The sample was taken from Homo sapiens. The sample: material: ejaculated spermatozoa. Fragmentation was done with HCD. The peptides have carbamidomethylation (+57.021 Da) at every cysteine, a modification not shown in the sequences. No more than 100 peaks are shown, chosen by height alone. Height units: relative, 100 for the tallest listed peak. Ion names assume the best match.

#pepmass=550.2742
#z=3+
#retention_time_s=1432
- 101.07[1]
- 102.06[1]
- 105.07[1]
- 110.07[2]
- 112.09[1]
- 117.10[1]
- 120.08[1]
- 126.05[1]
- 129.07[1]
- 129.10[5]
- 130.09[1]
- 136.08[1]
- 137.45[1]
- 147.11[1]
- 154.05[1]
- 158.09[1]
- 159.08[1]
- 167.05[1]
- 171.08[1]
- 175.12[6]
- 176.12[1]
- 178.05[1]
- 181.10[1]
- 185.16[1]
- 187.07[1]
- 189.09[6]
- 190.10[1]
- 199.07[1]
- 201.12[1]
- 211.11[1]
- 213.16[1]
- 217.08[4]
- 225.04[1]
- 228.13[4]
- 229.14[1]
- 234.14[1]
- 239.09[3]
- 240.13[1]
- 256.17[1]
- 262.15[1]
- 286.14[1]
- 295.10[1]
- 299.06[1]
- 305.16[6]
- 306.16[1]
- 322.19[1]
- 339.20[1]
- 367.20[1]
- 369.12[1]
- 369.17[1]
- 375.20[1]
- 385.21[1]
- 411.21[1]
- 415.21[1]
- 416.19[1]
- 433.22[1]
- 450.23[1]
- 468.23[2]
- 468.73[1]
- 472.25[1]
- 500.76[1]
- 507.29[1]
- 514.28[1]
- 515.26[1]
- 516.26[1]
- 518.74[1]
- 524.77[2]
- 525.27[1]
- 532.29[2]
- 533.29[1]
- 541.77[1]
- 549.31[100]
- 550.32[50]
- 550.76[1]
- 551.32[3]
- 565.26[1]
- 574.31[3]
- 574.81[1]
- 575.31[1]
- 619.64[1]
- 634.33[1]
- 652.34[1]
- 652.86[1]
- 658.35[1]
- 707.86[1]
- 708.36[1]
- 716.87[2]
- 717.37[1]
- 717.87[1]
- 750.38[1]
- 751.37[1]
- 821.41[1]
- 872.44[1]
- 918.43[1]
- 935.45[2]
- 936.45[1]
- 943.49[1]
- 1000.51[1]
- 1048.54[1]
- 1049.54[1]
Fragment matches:
175.12,y1
262.15,y2
450.23,y4
565.26,y5
750.38,y7
821.41,y8
411.21,y8 2+
935.45,y9
468.23,y9 2+
1048.54,y10
524.77,y10 2+
574.31,y11 2+
652.34,y13 2+
716.87,y14 2+
217.08,b2
158.09,y1-NH3
918.43,y9-NH3
707.86,y14-H2O 2+
708.36,y14-NH3 2+
199.07,b2-H2O
189.09,a2
256.17,int GVV
286.14,int EGV
385.21,int EGVV
102.06,imm. E
112.09,imm. R-NH3
176.12,y1 isotope
468.73,y9 2+ isotope
525.27,y10 2+ isotope
574.81,y11 2+ isotope
575.31,y11 2+ 2nd isotope
717.37,y14 2+ isotope
717.87,y14 2+ 2nd isotope
936.45,y9 isotope
1049.54,y10 isotope
Top hit: SEEGVVINAGKDSTSR - 99%
PTMs: none | Elemental formula: C66H113N21O28 | Monoisotopic mass: 1647.8064 Da | Mass error: -3.4 ppm | Matched intensity: 19% | Cleavages seen: 11 of 15 | From protein: Protein MENT (MENT, Q9BUN1) | Residues: 107-122